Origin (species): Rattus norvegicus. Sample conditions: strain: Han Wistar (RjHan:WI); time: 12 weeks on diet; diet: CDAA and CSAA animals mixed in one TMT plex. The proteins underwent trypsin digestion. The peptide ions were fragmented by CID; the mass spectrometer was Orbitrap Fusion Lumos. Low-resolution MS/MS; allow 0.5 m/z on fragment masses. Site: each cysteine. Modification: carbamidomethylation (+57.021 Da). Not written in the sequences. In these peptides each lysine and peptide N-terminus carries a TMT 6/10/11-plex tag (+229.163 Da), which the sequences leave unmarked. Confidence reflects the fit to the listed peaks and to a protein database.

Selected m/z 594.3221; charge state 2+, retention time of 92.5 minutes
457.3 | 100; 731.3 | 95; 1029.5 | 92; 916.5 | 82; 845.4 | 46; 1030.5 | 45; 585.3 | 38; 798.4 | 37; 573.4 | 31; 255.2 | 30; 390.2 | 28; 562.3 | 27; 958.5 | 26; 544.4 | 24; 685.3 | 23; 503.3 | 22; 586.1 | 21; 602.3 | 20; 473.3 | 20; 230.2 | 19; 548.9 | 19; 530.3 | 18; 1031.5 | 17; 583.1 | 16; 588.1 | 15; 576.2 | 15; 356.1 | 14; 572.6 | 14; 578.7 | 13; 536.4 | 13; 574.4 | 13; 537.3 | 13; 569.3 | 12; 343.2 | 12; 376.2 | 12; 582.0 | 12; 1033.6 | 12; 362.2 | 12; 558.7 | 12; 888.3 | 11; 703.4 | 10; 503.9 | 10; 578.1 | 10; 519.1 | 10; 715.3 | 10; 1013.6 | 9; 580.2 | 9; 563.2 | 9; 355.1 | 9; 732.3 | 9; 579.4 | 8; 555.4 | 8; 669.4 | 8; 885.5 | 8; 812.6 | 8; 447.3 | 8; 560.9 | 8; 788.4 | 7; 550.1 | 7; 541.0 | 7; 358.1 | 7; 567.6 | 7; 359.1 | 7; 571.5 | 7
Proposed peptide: CLVEGGAPR - 0.99
Mods: only the fixed ones; Precursor error: -2.9 ppm; Explained intensity: 43%; Cleavages seen: 8 of 8; From protein: Intercellular adhesion molecule 1 (Icam1, Q00238); Location: 135-143; Taxon: Rattus norvegicus; Observed mass: 1186.630 Da
Labelled peaks:
mz,ion
343.2,y3
362.2,a1
390.2,b1
457.3,y5
503.3,b2
585.3,precursor-H2O++
602.3,b3
685.3,y7
703.4,a4
731.3,b4
732.3,b4 13C
788.4,b5
798.4,y8
845.4,b6
916.5,b7
1013.6,b8